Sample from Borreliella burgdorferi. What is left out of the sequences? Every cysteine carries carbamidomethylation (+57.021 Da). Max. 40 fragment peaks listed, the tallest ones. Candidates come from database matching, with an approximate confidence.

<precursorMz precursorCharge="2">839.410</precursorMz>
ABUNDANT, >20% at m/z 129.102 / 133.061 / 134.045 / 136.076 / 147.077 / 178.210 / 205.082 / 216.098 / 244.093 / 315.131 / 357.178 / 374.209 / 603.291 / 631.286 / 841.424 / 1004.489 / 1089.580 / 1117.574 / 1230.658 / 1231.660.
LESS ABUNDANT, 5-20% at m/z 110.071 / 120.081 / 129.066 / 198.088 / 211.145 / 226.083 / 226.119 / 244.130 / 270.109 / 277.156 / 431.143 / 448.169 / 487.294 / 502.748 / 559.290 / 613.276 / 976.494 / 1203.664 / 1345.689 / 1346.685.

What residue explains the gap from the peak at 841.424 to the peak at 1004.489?
Measured gap 163.065 versus residue mass 163.063: a match to tyrosine (Y).

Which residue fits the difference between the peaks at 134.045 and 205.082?
A gap of 71.037 fits alanine (A), residue mass 71.037.

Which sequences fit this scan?
DKYSHPLYLLN[Deamidated]QAD (prob. 98%)

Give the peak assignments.
- 110.07: immonium H
- 134.05: y1
- 136.08: immonium Y
- 205.08: y2
- 211.15: int. PL
- 216.10: int. N[Deamidated]Q-CO
- 226.12: b2-H2O
- 244.09: int. N[Deamidated]Q
- 244.13: b2
- 277.16: int. LY
- 315.13: y3-H2O
- 357.18: int. LN[Deamidated]Q
- 374.21: int. PLY
- 431.14: y4-NH3
- 448.17: y4
- 487.29: int. PLYL
- 502.75: b8++
- 559.29: b9++
- 603.29: a5
- 613.28: b5-H2O
- 631.29: b5
- 841.42: b7
- 976.49: a8
- 1004.49: b8
- 1089.58: a9
- 1117.57: b9
- 1230.66: b10
- 1231.66: b10 M+1
- 1345.69: b11
- 1346.69: b11 M+1